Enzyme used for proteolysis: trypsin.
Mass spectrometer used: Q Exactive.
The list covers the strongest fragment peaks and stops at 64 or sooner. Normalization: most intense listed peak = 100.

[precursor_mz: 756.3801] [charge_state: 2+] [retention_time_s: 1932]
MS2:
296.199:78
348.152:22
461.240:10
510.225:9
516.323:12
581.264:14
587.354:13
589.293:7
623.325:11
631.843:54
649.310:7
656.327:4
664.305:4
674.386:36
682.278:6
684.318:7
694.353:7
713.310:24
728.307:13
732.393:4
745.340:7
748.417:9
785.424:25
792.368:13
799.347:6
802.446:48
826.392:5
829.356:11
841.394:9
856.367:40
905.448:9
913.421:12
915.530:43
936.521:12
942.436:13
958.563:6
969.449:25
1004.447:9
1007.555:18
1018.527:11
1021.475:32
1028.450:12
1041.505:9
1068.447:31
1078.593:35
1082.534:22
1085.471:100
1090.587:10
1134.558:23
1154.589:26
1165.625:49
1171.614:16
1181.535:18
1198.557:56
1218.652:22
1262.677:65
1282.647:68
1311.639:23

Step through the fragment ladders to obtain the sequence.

The precursor has m/z 756.3801 and charge 2+, which gives a neutral mass of 1510.746 Da.

From the C-terminus, the y series, with water plus one proton (19.018) as its origin:
y? 713.310: +694.292 = a stretch that the mass alone does not identify
y? 826.392: +113.082 = L/I
y? 913.421: +87.029 = S
y? 1028.450: +115.029 = D
y? 1085.471: +57.021 = G
y? 1198.557: +113.086 = L/I
y? 1311.639: +113.082 = L/I
Intact peptide (MH+) less the final y ion: 200.11 = perhaps L/I + S, or T + V (order unknown)

The b ladder begins at 1.007 (a proton) and is read from the N-terminus:
b? 936.521: +935.514 = a stretch that the mass alone does not identify
b? 1007.555: +71.034 = A
b? 1154.589: +147.034 = M(+15.99)
b? 1282.647: +128.058 = Q
From the last b ion to the whole peptide (MH+ - H2O): 211.10 = perhaps N + P (order unknown)

Between the cleavages of b 936.521 and y 713.310, by the precursor mass: 137.07 = H

From these steps alone: {200.11}LLGDSLHAM[Oxidation]Q{211.10}. Mass does not tell L from I, so L stands for either.

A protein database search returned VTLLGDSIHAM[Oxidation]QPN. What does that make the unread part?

The gap of 200.11 is VT, calculated 200.116.
The gap of 211.10 is PN, calculated 211.096.
The peptide's calculated mass is 1510.745 Da.

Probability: 0.99
Peak identities:
  713.310 y_6
  826.392 y_7
  913.421 y_8
  1028.450 y_9
  1085.471 y_10
  1198.557 y_11
  1311.639 y_12
  656.327 y_12^2+
  936.521 b_9
  1007.555 b_10
  1154.589 b_11
  1282.647 b_12
  649.310 y_6-CH4SO
  1021.475 y_10-CH4SO
  1068.447 y_10-NH3
  1134.558 y_11-CH4SO
  1181.535 y_11-NH3
  296.199 b_3-H2O
  1090.587 b_11-CH4SO
  1218.652 b_12-CH4SO